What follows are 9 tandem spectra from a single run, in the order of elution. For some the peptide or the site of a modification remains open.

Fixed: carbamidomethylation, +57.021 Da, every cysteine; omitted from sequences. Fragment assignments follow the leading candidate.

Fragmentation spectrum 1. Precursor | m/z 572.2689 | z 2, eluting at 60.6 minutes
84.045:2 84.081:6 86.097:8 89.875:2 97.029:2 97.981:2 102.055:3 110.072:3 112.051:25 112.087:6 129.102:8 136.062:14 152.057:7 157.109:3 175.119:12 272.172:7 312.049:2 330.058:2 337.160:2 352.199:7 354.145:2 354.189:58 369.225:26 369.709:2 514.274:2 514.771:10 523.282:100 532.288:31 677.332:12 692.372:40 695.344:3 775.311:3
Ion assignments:
523.282 → p-H3PO4++
354.189 → b4-H3PO4
692.372 → y6
369.225 → y3
175.119 → y1
677.332 → b7-H3PO4
352.199 → y3-NH3
272.172 → y2
112.087 → immonium R-NH3
102.055 → immonium E
775.311 → b7
157.109 → y1-H2O
84.045 → immonium E-H2O
Peptide call: RGAS(ph)PPEPPR
How sure: strong
Not ruled out: none in contention
Modified residues: phosphorylation on S4
Molecular formula: C45H75N16O17P
Cleavages seen: 4 of 9
Taxon: Caenorhabditis elegans
Neutral mass: 1142.523 Da

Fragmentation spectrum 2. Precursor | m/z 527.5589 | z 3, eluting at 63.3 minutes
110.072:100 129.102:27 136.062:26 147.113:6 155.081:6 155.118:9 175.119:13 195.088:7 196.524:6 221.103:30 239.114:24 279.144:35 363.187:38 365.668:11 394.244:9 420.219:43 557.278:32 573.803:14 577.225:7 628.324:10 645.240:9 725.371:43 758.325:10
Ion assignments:
110.072 → immonium H
725.371 → y7
420.219 → y4
363.187 → y7++
279.144 → y5++
557.278 → y5
221.103 → b2-H2O
239.114 → b2
175.119 → y1
758.325 → b7-H3PO4
628.324 → y6
645.240 → b6-H3PO4
Peptide call: HTT(ph)VGS(ph)IPAHSTGR
How sure: moderate
Not ruled out: HT(ph)TVGS(ph)IPAHSTGR [very weak]; HT(ph)T(ph)VGSIPAHSTGR [very weak]
Localization is not certain.
Taxon: Caenorhabditis elegans
Neutral mass: 1579.655 Da

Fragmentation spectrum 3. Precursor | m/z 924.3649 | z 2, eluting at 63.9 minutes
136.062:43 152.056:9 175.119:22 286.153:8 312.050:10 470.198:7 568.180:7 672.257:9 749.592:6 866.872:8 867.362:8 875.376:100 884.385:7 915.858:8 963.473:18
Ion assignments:
875.376 → p-H3PO4++
175.119 → y1
963.473 → y8
672.257 → b6-H3PO4
915.858 → p-NH3++
286.153 → b2
470.198 → b4-H3PO4
568.180 → b4
Peptide call: RES(ph)DSDDSQNSCVLR
How sure: moderate
Not ruled out: RESDS(ph)DDSQNSCVLR [very weak]
Localization is not certain.
Taxon: Caenorhabditis elegans
Neutral mass: 1846.715 Da

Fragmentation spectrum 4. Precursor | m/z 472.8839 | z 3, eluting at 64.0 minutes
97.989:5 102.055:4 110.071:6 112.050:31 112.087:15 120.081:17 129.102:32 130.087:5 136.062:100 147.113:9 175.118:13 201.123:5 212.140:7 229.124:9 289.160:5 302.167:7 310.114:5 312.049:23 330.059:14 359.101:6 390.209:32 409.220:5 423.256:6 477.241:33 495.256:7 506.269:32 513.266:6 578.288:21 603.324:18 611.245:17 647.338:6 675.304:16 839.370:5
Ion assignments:
477.241 → y4
390.209 → y3
578.288 → y5
611.245 → b5
675.304 → y6-H2O
112.087 → immonium R-NH3
175.118 → y1
212.140 → b2-H3PO4
513.266 → b5-H3PO4
310.114 → b2
839.370 → b7
289.160 → y2
Peptide call: KT(ph)SVDLDTSTNR
How sure: weak
Not ruled out: KTS(ph)VDLDTSTNR [weak]
Localization is not certain.
Taxon: Caenorhabditis elegans
Neutral mass: 1415.630 Da

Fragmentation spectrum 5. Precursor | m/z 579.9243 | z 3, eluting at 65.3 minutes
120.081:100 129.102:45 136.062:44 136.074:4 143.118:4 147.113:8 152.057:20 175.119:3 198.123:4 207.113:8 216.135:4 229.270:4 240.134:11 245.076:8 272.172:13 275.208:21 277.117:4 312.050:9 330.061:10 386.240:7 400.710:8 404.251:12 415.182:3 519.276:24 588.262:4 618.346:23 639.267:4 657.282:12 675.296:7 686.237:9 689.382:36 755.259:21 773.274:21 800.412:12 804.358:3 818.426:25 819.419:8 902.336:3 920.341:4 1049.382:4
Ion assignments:
120.081 → immonium F
129.102 → y1-H2O
689.382 → y6
818.426 → y7
519.276 → y4
618.346 → y5
755.259 → b7-H2O
773.274 → b7
275.208 → y2
404.251 → y3
800.412 → y7-H2O
686.237 → b6
147.113 → y1
245.076 → int(DE)
400.710 → y7-H2O++
386.240 → y3-H2O
675.296 → b7-H3PO4
920.341 → b8
216.135 → b2
588.262 → b6-H3PO4
1049.382 → b9
198.123 → b2-H2O
277.117 → int(FE)
902.336 → b8-H2O
415.182 → int(EAVD)
Peptide call: KSS(ph)TSDSFEAVDEKK
How sure: weak
Not ruled out: KSSTS(ph)DSFEAVDEKK [very weak]; KSST(ph)SDSFEAVDEKK [very weak]; KS(ph)STSDSFEAVDEKK [very weak]
Localization is not certain.
Taxon: Caenorhabditis elegans
Neutral mass: 1736.751 Da

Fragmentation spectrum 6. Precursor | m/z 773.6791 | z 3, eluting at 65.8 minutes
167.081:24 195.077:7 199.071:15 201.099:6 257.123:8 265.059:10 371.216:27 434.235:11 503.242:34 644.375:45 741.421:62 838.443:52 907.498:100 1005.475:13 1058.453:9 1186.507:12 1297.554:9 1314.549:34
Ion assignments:
907.498 → y9-H3PO4
741.421 → y7
644.375 → y6
1314.549 → b12
503.242 → y9++
371.216 → y7++
199.071 → b2-H2O
1005.475 → y9
1186.507 → b11
434.235 → y4
265.059 → int(PS(ph))
1058.453 → b10
1297.554 → b12-NH3
257.123 → int(QQ)
Peptide call: ESTSEAHSTQQQPS(ph)PPLTSAR
How sure: strong
Not ruled out: none in contention
Modified residues: phosphorylation on S14
Molecular formula: C91H148N29O40P
Cleavages seen: 6 of 20
Taxon: Caenorhabditis elegans
Neutral mass: 2318.015 Da

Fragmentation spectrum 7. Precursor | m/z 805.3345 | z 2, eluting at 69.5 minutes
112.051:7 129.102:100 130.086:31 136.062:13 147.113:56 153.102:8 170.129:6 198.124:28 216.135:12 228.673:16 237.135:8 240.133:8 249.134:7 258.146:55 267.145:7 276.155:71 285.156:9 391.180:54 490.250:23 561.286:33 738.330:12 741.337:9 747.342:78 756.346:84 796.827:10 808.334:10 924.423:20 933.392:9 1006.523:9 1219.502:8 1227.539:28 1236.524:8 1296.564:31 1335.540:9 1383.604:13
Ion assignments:
129.102 → y1-H2O
756.346 → p-H3PO4++
276.155 → y2
147.113 → y1
258.146 → y2-H2O
391.180 → y3
561.286 → y5
130.086 → y1-NH3
1296.564 → y12-H3PO4
1227.539 → y11
198.124 → b2-H2O
490.250 → y4
924.423 → y8
1383.604 → y13-H3PO4
216.135 → b2
796.827 → p-NH3++
285.156 → b3-H3PO4
1236.524 → b12-H3PO4
1219.502 → b11
Peptide call: KSS(ph)TSDSFEAVDEK
How sure: strong
Not ruled out: KSSTS(ph)DSFEAVDEK [very weak]
Localization is not certain.
Modified residues: phosphorylation on S3
Molecular formula: C63H101N16O31P
Cleavages seen: 8 of 13
Taxon: Caenorhabditis elegans
Neutral mass: 1608.654 Da

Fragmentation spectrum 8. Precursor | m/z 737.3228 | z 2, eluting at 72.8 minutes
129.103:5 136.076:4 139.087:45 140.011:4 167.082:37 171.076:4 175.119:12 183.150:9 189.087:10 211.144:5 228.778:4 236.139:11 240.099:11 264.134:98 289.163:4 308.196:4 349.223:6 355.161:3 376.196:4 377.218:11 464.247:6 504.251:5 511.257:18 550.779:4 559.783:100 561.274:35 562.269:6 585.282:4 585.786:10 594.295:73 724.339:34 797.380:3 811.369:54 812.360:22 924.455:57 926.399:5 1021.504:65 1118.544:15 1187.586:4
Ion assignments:
559.783 → y10++
594.295 → y11-H3PO4++
1021.504 → y9
924.455 → y8
811.369 → y7
561.274 → y5
724.339 → y6
511.257 → y9++
175.119 → y1
189.087 → b2
183.150 → int(PL-CO)
211.144 → int(PL)
504.251 → y4
550.779 → y10-H2O++
136.076 → immonium Y
376.196 → y3
308.196 → int(PPL)
289.163 → y2
171.076 → b2-H2O
1187.586 → y11-H3PO4
355.161 → b4-H3PO4
Peptide call: STS(ph)PPLSYGQSNR
How sure: very strong
Not ruled out: none in contention
Modified residues: phosphorylation on S3
Molecular formula: C58H93N18O25P
Cleavages seen: 11 of 12
Taxon: Caenorhabditis elegans
Neutral mass: 1472.631 Da

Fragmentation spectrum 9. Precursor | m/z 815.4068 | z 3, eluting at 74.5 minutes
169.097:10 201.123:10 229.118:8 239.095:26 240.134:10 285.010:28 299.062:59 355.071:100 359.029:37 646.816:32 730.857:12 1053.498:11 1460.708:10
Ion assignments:
646.816 → y12++
730.857 → y14++
1053.498 → y9
1460.708 → y14
240.134 → int(APA)
201.123 → a2
229.118 → b2
Peptide call: VESTQASAPIPAPAAPTTQKSS(ph)PK
How sure: weak
Not ruled out: VESTQASAPIPAPAAPTTQKS(ph)SPK [very weak]; VESTQASAPIPAPAAPTT(ph)QKSSPK [very weak]
Localization is not certain.
Neutral mass: 2443.199 Da

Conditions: The sample originates from Caenorhabditis elegans. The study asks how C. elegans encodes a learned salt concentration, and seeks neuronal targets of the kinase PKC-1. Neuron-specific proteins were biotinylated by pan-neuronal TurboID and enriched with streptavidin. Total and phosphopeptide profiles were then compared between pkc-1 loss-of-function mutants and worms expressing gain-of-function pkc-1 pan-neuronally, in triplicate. The protease here was trypsin. Mass spectrometer: Q Exactive HF. Fragmentation method: HCD.